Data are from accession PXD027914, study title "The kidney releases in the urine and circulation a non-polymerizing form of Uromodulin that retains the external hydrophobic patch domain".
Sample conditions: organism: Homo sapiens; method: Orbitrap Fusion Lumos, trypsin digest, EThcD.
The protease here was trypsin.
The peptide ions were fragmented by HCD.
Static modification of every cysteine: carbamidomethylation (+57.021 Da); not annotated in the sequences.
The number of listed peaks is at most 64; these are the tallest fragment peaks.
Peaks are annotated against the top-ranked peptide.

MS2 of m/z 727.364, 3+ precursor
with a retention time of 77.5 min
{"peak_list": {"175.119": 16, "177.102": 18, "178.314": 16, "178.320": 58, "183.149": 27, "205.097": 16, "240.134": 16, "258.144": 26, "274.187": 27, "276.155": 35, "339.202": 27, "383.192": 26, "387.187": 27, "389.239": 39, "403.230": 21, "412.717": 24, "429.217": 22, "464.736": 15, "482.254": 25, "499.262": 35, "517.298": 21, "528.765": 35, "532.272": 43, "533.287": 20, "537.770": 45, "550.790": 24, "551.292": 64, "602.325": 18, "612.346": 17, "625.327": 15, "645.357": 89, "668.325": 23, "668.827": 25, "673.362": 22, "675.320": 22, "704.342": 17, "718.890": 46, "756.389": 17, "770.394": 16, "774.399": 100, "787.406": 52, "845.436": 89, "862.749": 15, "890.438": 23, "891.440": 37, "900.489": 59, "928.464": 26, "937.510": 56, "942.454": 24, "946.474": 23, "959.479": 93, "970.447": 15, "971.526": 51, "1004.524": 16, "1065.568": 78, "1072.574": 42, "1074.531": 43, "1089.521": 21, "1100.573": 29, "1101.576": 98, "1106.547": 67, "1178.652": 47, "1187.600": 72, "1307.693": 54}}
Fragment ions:
- 175.119: y1+ +R
- 274.187: y2+ +V
- 403.230: y3+ +E
- 532.272: y4+ +E
- 645.357: y5+ +L
- 774.399: y6+ +E
- 845.436: y7+ +A
- 959.479: y8+ +N
- 1106.547: y9+ +F
- 890.438: y15++
- 675.320: b6+
- 946.474: b9+ +ISA
- 1074.531: b10+ +Q
- 537.770: b10++
- 668.325: b12++ +FN
- 756.389: y6-H2O+
- 942.454: y8-NH3+
- 1089.521: y9-NH3+
- 383.192: b4-H2O+
- 770.394: b7-H2O+
- 429.217: b8-H2O++
- 928.464: b9-H2O+
- 464.736: b9-H2O++
- 528.765: b10-H2O++
- 668.827: b12++ 13C
Proposed peptides:
1. EGLTHHISAQFNAELEEVR [99%]
Calculated mass: 2179.0658 Da | Explained intensity: 41% | Cleavages seen: 12 of 18 | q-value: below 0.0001 | Neutral mass: 2179.070 Da